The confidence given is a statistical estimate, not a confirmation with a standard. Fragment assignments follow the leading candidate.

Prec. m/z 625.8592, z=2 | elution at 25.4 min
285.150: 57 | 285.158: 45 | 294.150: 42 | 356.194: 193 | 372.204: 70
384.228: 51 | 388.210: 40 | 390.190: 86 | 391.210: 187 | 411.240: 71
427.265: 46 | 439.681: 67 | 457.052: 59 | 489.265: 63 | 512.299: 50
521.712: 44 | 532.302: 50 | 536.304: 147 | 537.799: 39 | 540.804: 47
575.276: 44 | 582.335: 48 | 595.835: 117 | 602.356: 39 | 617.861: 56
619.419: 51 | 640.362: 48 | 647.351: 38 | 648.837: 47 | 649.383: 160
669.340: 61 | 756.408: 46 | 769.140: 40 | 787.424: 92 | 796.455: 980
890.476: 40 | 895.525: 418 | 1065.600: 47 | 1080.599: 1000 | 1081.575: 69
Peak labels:
356.194 b4
489.265 int VFIE
512.299 y8 2+
536.304 y4
540.804 y9 2+
649.383 y5
796.455 y6
895.525 y7
1080.599 y9
Possible peptides:
1) AVGQVFIELFK	99%
Modifications: none | Explained intensity: 62% | Species: Akkermansia muciniphila | Precursor neutral mass: 1249.704 Da

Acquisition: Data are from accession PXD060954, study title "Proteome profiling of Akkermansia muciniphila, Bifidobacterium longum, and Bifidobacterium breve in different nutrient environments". The sample is from Akkermansia muciniphila ATCC BAA-835. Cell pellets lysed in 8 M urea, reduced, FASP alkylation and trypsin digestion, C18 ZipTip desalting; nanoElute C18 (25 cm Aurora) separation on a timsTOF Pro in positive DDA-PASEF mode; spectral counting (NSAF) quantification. Experimental condition: strain: ATCC BAA-835; treatment: monoculture; medium: BHI base medium; material: cell pellet; time: 24 h. Proteolysis was carried out with trypsin. These spectra were measured on timsTOF Pro.